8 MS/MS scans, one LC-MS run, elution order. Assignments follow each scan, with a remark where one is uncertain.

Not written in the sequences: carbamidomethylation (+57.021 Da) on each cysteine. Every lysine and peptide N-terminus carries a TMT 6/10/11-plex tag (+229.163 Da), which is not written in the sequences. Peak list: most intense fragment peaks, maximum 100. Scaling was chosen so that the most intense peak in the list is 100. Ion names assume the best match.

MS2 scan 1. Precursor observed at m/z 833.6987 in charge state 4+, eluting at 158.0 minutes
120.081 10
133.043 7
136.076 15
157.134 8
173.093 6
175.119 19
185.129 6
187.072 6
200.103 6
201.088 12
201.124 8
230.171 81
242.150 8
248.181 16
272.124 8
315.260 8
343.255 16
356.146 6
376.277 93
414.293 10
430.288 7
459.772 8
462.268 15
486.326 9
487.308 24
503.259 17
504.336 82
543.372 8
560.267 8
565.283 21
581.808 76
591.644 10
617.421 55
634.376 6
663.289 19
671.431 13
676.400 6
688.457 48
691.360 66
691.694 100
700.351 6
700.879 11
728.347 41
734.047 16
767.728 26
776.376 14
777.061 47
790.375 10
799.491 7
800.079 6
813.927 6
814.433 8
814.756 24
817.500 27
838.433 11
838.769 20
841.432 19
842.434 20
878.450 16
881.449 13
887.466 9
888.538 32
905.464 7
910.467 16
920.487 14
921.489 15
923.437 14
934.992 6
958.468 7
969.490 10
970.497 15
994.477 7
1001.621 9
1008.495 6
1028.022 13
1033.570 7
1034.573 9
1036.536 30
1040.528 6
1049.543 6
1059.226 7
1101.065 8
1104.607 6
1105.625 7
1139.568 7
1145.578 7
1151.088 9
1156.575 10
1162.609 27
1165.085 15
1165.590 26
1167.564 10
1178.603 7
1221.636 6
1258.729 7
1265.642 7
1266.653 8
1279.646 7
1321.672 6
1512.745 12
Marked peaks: 376.28 y1 +K | 504.34 y2 +Q | 617.42 y3 +L | 688.46 y4 +A | 817.50 y5 +E | 888.54 y6 +A | 1001.62 y7 +L | 1258.73 y9 +QE | 343.26 b1 +L | 414.29 b2 +A | 634.38 b4 +YG | 459.77 b7^2+ +AGR | 1162.61 b9 +ED | 581.81 b9^2+ | 591.64 b14^3+ | 1036.54 b17^2+ +IAD | 691.36 b17^3+ | 734.05 b18^3+ +Q | 1165.09 b19^2+ +E | 777.06 b19^3+ | 1221.64 b20^2+ +L | 814.76 b20^3+ | 838.43 b21^3+ +A | 1321.67 b22^2+ +E | 881.45 b22^3+ | 486.33 y2-H2O | 487.31 y2-NH3 | 671.43 y4-NH3 | 799.49 y5-H2O | 1145.58 b9-NH3 | 700.88 b11-NH3^2+ | 813.93 b13-NH3^2+ | 878.45 b14-NH3^2+ | 934.99 b15-NH3^2+ | 1028.02 b17-NH3^2+ | 1156.58 b19-NH3^2+ | 315.26 a1 | 157.13 internal IA-CO | 173.09 internal AE-CO | 185.13 internal IA | 187.07 internal AD | 201.09 internal AE | 242.15 internal LQ | 272.12 internal AEA | 356.15 internal PEE | 136.08 imm(Y) | 230.17 cleaved tag | 691.69 b17^3+ isotope | 814.43 b13-NH3^2+ isotope | 838.77 b21^3+ isotope | 1165.59 b19^2+ isotope
Peptide matches:
#1 LAYGAGREDVRPEEIADQELAEALQK isolated at M+2, probability 0.99
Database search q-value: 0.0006 | Source protein: Protein DDI1 homolog 2 (DDI2, Q5TDH0) | Neutral mass: 3330.766 Da (M+2 peak)

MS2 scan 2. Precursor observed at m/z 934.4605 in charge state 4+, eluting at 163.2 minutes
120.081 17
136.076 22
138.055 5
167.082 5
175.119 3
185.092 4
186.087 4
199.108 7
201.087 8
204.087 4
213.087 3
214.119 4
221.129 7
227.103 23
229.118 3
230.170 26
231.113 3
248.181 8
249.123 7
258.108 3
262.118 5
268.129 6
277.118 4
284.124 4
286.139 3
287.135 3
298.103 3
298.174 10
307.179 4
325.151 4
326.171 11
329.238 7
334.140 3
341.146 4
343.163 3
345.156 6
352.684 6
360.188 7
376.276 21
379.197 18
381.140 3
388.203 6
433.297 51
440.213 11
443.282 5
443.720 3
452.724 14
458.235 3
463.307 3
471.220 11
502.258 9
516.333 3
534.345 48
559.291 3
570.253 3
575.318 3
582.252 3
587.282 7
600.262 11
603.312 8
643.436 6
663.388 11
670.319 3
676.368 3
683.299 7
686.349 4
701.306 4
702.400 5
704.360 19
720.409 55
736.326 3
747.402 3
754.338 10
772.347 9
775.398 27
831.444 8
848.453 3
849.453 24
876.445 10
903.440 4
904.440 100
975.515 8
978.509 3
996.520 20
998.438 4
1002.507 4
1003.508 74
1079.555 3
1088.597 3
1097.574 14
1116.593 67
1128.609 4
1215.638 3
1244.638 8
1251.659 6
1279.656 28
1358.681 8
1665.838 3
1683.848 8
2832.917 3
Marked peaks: 376.28 y1 +K | 433.30 y2 +G | 534.35 y3 +T | 663.39 y4 +E | 720.41 y5 +G | 849.45 y6 +E | 996.52 y7 +F | 1097.57 y8 +T | 1244.64 y9 +F | 1358.68 y10 +N | 1683.85 y13 +PEV | 329.24 b1 +V | 443.28 b2 +N | 603.31 b3 +C | 704.36 b4 +T | 775.40 b5 +A | 904.44 b6 +E | 1003.51 b7 +V | 1116.59 b8 +L | 1279.66 b9 +Y | 516.33 y3-H2O | 702.40 y5-H2O | 831.44 y6-H2O | 978.51 y7-H2O | 1079.56 y8-H2O | 1665.84 y13-H2O | 686.35 b4-H2O | 575.32 a3 | 676.37 a4 | 747.40 a5 | 876.45 a6 | 975.52 a7 | 1088.60 a8 | 1251.66 a9 | 167.08 internal PS-H2O | 185.09 internal PS | 186.09 internal GQ | 199.11 internal PE-CO | 201.09 internal AE | 214.12 internal VN | 221.13 internal FT-CO | 227.10 internal PE | 229.12 internal EV | 231.11 internal FT-H2O | 249.12 internal FT | 258.11 internal QE | 262.12 internal NF | 268.13 internal PST-H2O | 277.12 internal FE | 286.14 internal PST | 287.14 internal TGQ | 325.15 internal EVN-H2O | 326.17 internal PEV | 334.14 internal FEG | 343.16 internal EVN | 440.21 internal PEVN | 471.22 internal PSTGQ | 587.28 internal PEVNF | 600.26 internal PSTGQE | 120.08 imm(F) | 136.08 imm(Y) | 230.17 cleaved tag
Peptide matches:
#1 VNCTAEVLYPSTGQETAPEVNFTFEGETGK isolated at M+1, probability 0.75
#2 VNCTAEVLYPSTGQ(deam)ETAPEVNFTFEGETGK, probability 0.20
Deamidation and a 13C precursor both add about 1 Da.
Source protein: Latexin (LXN, Q9BS40) | Neutral mass: 3733.813 Da (M+1 peak)

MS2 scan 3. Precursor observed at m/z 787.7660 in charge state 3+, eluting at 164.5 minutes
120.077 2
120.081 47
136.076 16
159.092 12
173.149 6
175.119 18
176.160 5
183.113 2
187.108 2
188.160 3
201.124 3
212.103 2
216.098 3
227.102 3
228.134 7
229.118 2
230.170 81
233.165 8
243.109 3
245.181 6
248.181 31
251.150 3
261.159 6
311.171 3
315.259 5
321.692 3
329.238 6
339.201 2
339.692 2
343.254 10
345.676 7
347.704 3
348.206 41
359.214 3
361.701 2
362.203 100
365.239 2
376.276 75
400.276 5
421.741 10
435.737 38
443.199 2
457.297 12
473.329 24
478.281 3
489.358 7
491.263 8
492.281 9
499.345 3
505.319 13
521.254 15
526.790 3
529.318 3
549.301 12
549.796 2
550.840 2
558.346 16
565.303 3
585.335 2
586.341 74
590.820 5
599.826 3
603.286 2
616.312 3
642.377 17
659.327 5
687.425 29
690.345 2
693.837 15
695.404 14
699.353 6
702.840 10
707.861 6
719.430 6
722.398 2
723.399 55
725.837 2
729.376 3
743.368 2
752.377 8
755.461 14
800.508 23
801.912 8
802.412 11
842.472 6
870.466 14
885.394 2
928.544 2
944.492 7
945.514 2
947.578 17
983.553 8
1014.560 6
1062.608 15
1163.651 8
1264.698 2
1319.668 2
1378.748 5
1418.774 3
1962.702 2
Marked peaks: 376.28 y1 +K | 489.36 y2 +I | 245.18 y2^2+ | 687.43 y4 +D(-h2o)T | 800.51 y5 +L | 947.58 y6 +F | 1062.61 y7 +D | 1163.65 y8 +T | 1264.70 y9 +T | 1378.75 y10 +N | 343.25 b1 +L | 457.30 b2 +N | 586.34 b3 +E | 723.40 b4 +H | 362.20 b4^2+ | 870.47 b5 +F | 435.74 b5^2+ | 983.55 b6 +L | 492.28 b6^2+ | 549.30 b7^2+ +N | 599.83 b8^2+ +T | 707.86 b10^2+ +TD | 944.49 y14-NH3^2+ | 590.82 b8-H2O^2+ | 699.35 b10-NH3^2+ | 315.26 a1 | 558.35 a3 | 695.40 a4 | 842.47 a5 | 216.10 internal NT | 228.13 internal LN | 233.17 internal FL-CO | 261.16 internal FL | 120.08 imm(F) | 230.17 cleaved tag
Peptide matches:
#1 LNEHFLNTTDFLD(-h2o)TIK, probability 0.70
#2 LNEHFLNTTDFLDT(-h2o)IK, probability 0.15
The peaks do not settle the modification site.
Source protein: Isocitrate dehydrogenase [NADP], mitochondrial (IDH2, P48735) | Neutral mass: 2360.276 Da

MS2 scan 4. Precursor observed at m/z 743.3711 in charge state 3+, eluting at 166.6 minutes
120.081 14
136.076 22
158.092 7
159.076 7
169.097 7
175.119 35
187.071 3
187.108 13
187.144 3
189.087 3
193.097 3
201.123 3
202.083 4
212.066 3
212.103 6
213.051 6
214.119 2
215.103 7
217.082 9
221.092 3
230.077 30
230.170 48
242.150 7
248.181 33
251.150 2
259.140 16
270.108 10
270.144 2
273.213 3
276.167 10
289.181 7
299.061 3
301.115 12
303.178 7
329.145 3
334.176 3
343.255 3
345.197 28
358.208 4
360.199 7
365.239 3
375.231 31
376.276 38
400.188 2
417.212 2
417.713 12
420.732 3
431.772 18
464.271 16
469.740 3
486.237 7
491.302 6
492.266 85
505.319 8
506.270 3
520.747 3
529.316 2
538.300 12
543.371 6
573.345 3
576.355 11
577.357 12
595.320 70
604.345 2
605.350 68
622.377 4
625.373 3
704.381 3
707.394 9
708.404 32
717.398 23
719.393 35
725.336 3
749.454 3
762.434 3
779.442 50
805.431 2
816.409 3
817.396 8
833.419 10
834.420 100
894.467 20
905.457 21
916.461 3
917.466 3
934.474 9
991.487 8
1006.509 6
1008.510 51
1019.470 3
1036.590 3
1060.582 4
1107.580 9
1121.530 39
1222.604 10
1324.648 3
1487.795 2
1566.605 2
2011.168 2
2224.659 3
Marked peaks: 175.12 y1 +R | 276.17 y2 +T | 375.23 y3 +V | 538.30 y4 +Y | 595.32 y5 +G | 708.40 y6 +L | 779.44 y7 +A | 894.47 y8 +D | 1008.51 y9 +N | 1107.58 y10 +V | 1222.60 y11 +D | 345.20 b1 +D | 492.27 b2 +F | 605.35 b3 +I | 719.39 b4 +N | 834.42 b5 +D | 905.46 b6 +A | 1006.51 b7 +T | 1121.53 b8 +D | 158.09 y1-NH3 | 259.14 y2-NH3 | 358.21 y3-NH3 | 991.49 y9-NH3 | 816.41 b5-H2O | 817.40 b5-NH3 | 464.27 a2 | 577.36 a3 | 159.08 internal DA-CO | 187.07 internal DA | 187.11 internal DV-CO | 189.09 internal TD-CO | 193.10 internal GY-CO | 201.12 internal VT | 202.08 internal ND-CO | 214.12 internal VN | 215.10 internal DV | 217.08 internal TD | 221.09 internal GY | 230.08 internal ND | 242.15 internal ALG | 301.12 internal NDA | 329.15 internal DVN | 334.18 internal LGY | 120.08 imm(F) | 136.08 imm(Y) | 230.17 cleaved tag
Peptide matches:
#1 DFINDATDVNDALGYVTR, probability 0.99
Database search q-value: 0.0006 | Source protein: Collagen alpha-1(VI) chain (COL6A1, P12109) | Neutral mass: 2227.091 Da

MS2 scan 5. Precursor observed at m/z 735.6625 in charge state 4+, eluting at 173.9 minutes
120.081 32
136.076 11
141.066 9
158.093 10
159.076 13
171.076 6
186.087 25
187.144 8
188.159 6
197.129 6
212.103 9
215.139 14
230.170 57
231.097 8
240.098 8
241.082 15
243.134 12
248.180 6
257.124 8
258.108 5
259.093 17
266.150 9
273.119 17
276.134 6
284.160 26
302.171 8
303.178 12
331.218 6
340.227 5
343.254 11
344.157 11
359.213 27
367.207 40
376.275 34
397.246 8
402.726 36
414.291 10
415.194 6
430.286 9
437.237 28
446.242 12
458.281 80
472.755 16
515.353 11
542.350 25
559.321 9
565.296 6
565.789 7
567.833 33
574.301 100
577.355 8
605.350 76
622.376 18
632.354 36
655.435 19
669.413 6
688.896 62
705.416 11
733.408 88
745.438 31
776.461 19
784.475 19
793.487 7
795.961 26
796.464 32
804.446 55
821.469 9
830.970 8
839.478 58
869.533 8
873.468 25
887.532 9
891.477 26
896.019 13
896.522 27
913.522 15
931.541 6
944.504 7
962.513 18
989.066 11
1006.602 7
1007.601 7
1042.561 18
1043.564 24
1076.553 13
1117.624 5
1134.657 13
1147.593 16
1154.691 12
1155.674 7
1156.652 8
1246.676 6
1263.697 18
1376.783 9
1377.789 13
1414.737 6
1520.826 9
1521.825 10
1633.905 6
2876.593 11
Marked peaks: 376.28 y1 +K | 340.23 y3^2+ +FR | 793.49 y4 +N | 397.25 y4^2+ | 1006.60 y6 +NV | 1134.66 y7 +Q | 567.83 y7^2+ | 1263.70 y8 +E | 632.35 y8^2+ | 1376.78 y9 +L | 688.90 y9^2+ | 745.44 y10^2+ +L | 795.96 y11^2+ +T | 839.48 y12^2+ +S | 896.02 y13^2+ +L | 931.54 y14^2+ +A | 359.21 b1 +E | 458.28 b2 +V | 605.35 b3 +F | 733.41 b4 +Q | 804.45 b5 +A | 891.48 b6 +S | 962.51 b7 +A | 1076.55 b8 +N | 1147.59 b9 +A | 515.35 y2-NH3 | 776.46 y4-NH3 | 1117.62 y7-NH3 | 559.32 y7-NH3^2+ | 1246.68 y8-NH3 | 830.97 y12-NH3^2+ | 873.47 b6-H2O | 944.50 b7-H2O | 331.22 a1 | 430.29 a2 | 577.36 a3 | 705.42 a4 | 141.07 internal AS-H2O | 158.09 internal AN-CO | 159.08 internal AS | 186.09 internal AN | 187.14 internal TL-CO | 197.13 internal TL-H2O | 215.14 internal TL | 240.10 internal EQ-H2O | 243.13 internal LE | 257.12 internal ANA | 258.11 internal EQ | 273.12 internal SAN | 276.13 internal FQ | 284.16 internal LST-H2O | 302.17 internal LST | 344.16 internal ASAN | 446.24 internal VFQA | 120.08 imm(F) | 230.17 cleaved tag | 796.46 y11^2+ isotope | 896.52 y13^2+ isotope | 1007.60 y6 isotope | 1377.79 y9 isotope
Peptide matches:
#1 EVFQASANALSTLLEQNVNFRK isolated at M+2, probability 0.99
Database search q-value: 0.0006 | Source protein: Leucine-rich repeat serine/threonine-protein kinase 2 (LRRK2, Q5S007) | Neutral mass: 2938.621 Da (M+2 peak)

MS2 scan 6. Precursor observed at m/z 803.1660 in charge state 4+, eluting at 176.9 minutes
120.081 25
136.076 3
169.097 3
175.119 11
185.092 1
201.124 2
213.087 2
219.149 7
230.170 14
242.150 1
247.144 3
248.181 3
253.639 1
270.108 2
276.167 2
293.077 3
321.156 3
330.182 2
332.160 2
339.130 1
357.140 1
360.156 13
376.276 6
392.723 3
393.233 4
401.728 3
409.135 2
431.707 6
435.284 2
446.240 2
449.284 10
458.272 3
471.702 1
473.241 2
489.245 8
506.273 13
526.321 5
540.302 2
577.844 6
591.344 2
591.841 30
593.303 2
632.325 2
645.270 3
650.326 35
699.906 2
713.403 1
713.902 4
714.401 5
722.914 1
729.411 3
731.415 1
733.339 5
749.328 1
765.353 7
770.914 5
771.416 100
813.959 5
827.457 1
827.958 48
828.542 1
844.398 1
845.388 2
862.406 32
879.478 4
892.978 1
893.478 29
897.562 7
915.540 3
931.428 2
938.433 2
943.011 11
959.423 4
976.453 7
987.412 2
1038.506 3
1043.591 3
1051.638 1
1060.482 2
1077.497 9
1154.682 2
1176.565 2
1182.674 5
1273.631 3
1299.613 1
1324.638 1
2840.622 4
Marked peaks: 175.12 y1 +R | 506.27 y4 +PAY | 253.64 y4^2+ | 593.30 y5 +S | 650.33 y6 +G | 765.35 y7 +D | 862.41 y8 +P | 431.71 y8^2+ | 976.45 y9 +N | 1077.50 y10 +T | 1176.57 y11 +V | 393.23 b1 +Y | 540.30 b2 +F | 897.56 b3 +K | 449.28 b3^2+ | 1051.64 b5 +PG | 526.32 b5^2+ | 1182.67 b6 +M | 591.84 b6^2+ | 713.90 b8^2+ +PF | 771.42 b9^2+ +D | 827.96 b10^2+ +L | 893.48 b11^2+ +M | 943.01 b12^2+ +V | 321.16 y2-NH3 | 489.25 y4-NH3 | 844.40 y8-H2O | 959.42 y9-NH3 | 1154.68 a6 | 169.10 internal PA | 185.09 internal SP | 201.12 internal VT | 213.09 internal PD | 219.15 internal VF-CO | 247.14 internal VF | 270.11 internal PDG | 332.16 internal PAY | 357.14 internal PDGS | 360.16 internal PFD | 473.24 internal PFDL | 645.27 internal PGMPFD | 120.08 imm(F) | 136.08 imm(Y) | 230.17 cleaved tag | 714.40 b8^2+ isotope
Peptide matches:
#1 YFKPGMPFDLMVFVTNPDGSPAYR isolated at M+2, probability 0.99
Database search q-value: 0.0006 | Source protein: Complement C3 (C3, P01024) | Neutral mass: 3208.635 Da (M+2 peak)

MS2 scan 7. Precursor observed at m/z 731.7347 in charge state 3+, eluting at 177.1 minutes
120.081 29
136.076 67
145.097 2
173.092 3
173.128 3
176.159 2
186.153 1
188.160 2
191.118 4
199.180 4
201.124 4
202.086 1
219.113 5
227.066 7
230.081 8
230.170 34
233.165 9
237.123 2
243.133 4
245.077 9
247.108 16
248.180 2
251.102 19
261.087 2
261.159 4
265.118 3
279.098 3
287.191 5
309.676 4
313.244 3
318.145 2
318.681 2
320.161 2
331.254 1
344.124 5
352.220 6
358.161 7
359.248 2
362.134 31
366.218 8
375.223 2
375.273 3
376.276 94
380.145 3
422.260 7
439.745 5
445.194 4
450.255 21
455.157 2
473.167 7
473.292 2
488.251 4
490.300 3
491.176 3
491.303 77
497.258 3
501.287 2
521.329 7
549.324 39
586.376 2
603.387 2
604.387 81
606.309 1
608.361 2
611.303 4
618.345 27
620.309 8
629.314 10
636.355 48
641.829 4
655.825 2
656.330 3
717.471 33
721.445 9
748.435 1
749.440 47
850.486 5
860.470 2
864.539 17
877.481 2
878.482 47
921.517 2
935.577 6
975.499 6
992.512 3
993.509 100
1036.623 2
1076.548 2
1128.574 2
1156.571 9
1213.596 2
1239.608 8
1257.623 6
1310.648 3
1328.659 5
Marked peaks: 376.28 y1 +K | 491.30 y2 +D | 604.39 y3 +I | 717.47 y4 +L | 864.54 y5 +F | 935.58 y6 +A | 1036.62 y7 +T | 287.19 b1 +G | 450.26 b2 +Y | 549.32 b3 +V | 636.36 b4 +S | 749.44 b5 +L | 878.48 b6 +E | 993.51 b7 +D | 1156.57 b8 +Y | 1257.62 b9 +T | 1328.66 b10 +A | 359.25 y1-NH3 | 473.29 y2-H2O | 586.38 y3-H2O | 618.35 b4-H2O | 860.47 b6-H2O | 975.50 b7-H2O | 1239.61 b9-H2O | 1310.65 b10-H2O | 422.26 a2 | 521.33 a3 | 608.36 a4 | 721.45 a5 | 850.49 a6 | 1128.57 a8 | 145.10 internal TA-CO | 173.09 internal TA | 173.13 internal SL-CO | 191.12 internal AF-CO | 201.12 internal SL | 219.11 internal AF | 227.07 internal ED-H2O | 233.17 internal FL-CO | 237.12 internal YT-CO | 243.13 internal LE | 245.08 internal ED | 247.11 internal YT-H2O | 251.10 internal DY-CO | 261.16 internal FL | 265.12 internal YT | 279.10 internal DY | 320.16 internal TAF | 358.16 internal LED | 362.13 internal DYT-H2O | 380.15 internal DYT | 445.19 internal SLED | 120.08 imm(F) | 136.08 imm(Y) | 230.17 cleaved tag
Peptide matches:
#1 GYVSLEDYTAFLIDK isolated at M+1, probability 0.99
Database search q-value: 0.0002 | Source protein: Spectrin alpha chain, erythrocytic 1 (SPTA1, P02549) | Neutral mass: 2192.182 Da (M+1 peak)

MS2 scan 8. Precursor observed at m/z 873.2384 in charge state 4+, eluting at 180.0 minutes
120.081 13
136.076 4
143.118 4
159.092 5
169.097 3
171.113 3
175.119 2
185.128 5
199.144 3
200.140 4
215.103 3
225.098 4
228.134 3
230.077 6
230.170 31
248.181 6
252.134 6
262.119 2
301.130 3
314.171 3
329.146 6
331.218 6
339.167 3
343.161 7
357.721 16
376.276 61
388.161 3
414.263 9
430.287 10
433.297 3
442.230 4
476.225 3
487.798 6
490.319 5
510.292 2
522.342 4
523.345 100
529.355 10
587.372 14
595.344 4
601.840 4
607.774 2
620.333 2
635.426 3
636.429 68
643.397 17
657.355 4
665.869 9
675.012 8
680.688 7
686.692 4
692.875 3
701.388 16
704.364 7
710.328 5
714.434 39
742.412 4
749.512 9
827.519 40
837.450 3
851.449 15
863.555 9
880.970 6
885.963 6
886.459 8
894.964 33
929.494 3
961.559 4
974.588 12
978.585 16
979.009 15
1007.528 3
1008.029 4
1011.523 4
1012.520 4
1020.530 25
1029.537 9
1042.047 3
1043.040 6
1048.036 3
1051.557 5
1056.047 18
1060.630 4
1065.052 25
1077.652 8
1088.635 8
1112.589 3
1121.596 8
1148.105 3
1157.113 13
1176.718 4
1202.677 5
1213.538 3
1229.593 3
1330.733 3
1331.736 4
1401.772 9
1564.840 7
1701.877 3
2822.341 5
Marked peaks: 376.28 y1 +K | 523.35 y2 +F | 636.43 y3 +L | 749.51 y4 +L | 863.56 y5 +N | 978.59 y6 +D | 1077.65 y7 +V | 1176.72 y8 +V | 331.22 b1 +T | 430.29 b2 +V | 529.36 b3 +V | 643.40 b4 +N | 714.43 b5 +A | 827.52 b6 +L | 974.59 b7 +F | 1088.64 b8 +N | 1202.68 b9 +N | 1330.73 b10 +Q | 1401.77 b11 +A | 1564.84 b12 +Y | 1701.88 b13 +H | 851.45 b13^2+ | 894.96 b14^2+ +S | 979.01 b16^2+ +PA | 1029.54 b17^2+ +T | 1065.05 b18^2+ +A | 1121.60 b19^2+ +L | 1157.11 b20^2+ +A | 961.56 y6-NH3 | 1060.63 y7-NH3 | 885.96 b14-H2O^2+ | 886.46 b14-NH3^2+ | 1020.53 b17-H2O^2+ | 1056.05 b18-H2O^2+ | 1112.59 b19-H2O^2+ | 1148.11 b20-H2O^2+ | 143.12 internal AV-CO | 169.10 internal PA | 171.11 internal AV | 185.13 internal AL | 199.14 internal VV | 200.14 internal NL-CO | 215.10 internal VD | 225.10 internal HS | 228.13 internal NL | 230.08 internal DN | 262.12 internal FN | 301.13 internal YH | 314.17 internal VVD | 329.15 internal VDN | 343.16 internal DNL | 388.16 internal YHS | 442.23 internal VDNL | 120.08 imm(F) | 136.08 imm(Y) | 230.17 cleaved tag | 1331.74 b10 isotope
Peptide matches:
#1 TVVNALFNNQAYHSPATALAVVDNLLFK isolated at M+1, probability 0.99
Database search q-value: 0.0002 | Source protein: Phospholipid-transporting ATPase ABCA3 (ABCA3, Q99758) | Neutral mass: 3488.924 Da (M+1 peak)

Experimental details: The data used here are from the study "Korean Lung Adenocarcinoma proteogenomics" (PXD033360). The biological source of the sample is Homo sapiens. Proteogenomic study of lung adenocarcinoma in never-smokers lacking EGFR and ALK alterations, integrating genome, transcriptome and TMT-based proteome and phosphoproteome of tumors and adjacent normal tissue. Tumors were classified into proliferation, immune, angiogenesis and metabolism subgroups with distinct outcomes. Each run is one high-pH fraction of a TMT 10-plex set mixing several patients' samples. Recorded for this sample: material: lung tissue; clinical group: never-smoker lung adenocarcinoma without EGFR or ALK alteration; extract: tryptic peptides, high-pH reversed-phase fraction, global proteome; fraction: 4. Proteolysis was carried out with trypsin. Run on Q Exactive, fragmented with HCD.